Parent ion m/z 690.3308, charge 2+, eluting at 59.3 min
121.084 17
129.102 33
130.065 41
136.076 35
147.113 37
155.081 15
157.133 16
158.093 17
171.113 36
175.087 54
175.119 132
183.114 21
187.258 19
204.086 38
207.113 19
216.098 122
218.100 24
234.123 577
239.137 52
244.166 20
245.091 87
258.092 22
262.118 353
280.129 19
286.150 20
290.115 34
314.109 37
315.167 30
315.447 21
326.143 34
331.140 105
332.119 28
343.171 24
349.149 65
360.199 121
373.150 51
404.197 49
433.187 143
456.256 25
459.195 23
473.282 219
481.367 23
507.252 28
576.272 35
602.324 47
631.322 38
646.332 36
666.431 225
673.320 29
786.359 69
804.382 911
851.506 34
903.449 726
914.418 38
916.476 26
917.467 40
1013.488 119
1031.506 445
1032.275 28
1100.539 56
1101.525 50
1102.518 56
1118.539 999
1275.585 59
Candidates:
  NFSQVDSELGQR [99%]
PTMs: none
Elemental formula: C57H90N18O22
Error: -0.5 ppm
Matched intensity: 75%
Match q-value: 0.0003
Order taken from the database: N1-F2, D6-S7, G10-Q11
What each peak is:
121.084 17 n/a
129.102 33 n/a
130.065 41 n/a
136.076 35 n/a
147.113 37 n/a
155.081 15 n/a
157.133 16 n/a
158.093 17 y1-NH3
171.113 36 internal-LG
175.087 54 n/a
175.119 132 y1
183.114 21 n/a
187.258 19 n/a
204.086 38 n/a
207.113 19 n/a
216.098 122 internal-SQ
218.100 24 n/a
234.123 577 a2
239.137 52 n/a
244.166 20 n/a
245.091 87 b2-NH3
258.092 22 n/a
262.118 353 b2
280.129 19 n/a
286.150 20 y2-NH3
290.115 34 n/a
314.109 37 n/a
315.167 30 internal-SQV
315.447 21 n/a
326.143 34 n/a
331.140 105 b3-H2O
332.119 28 b3-NH3
343.171 24 y3-NH3
349.149 65 b3
360.199 121 y3
373.150 51 n/a
404.197 49 n/a
433.187 143 n/a
456.256 25 y4-NH3
459.195 23 b4-H2O
473.282 219 y4
481.367 23 n/a
507.252 28 y9-H2O 2+
576.272 35 b5
602.324 47 y5
631.322 38 n/a
646.332 36 n/a
666.431 225 n/a
673.320 29 n/a
786.359 69 n/a
804.382 911 y7
851.506 34 n/a
903.449 726 y8
914.418 38 n/a
916.476 26 n/a
917.467 40 n/a
1013.488 119 n/a
1031.506 445 y9
1032.275 28 n/a
1100.539 56 y10-H2O
1101.525 50 n/a
1102.518 56 n/a
1118.539 999 y10
1275.585 59 n/a

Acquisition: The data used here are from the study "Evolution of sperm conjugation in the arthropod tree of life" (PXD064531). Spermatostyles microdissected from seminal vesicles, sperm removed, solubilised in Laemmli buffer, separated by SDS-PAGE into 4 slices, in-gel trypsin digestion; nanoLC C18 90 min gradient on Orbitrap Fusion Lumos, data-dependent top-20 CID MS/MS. Experimental condition: organism: Cuerna striata; material: spermatostyles (pooled from several males); extract: SDS-PAGE gel slice, in-gel tryptic digest; fraction: gel slice 3. The peptides result from digestion with trypsin. Analysis was carried out on Orbitrap Fusion Lumos.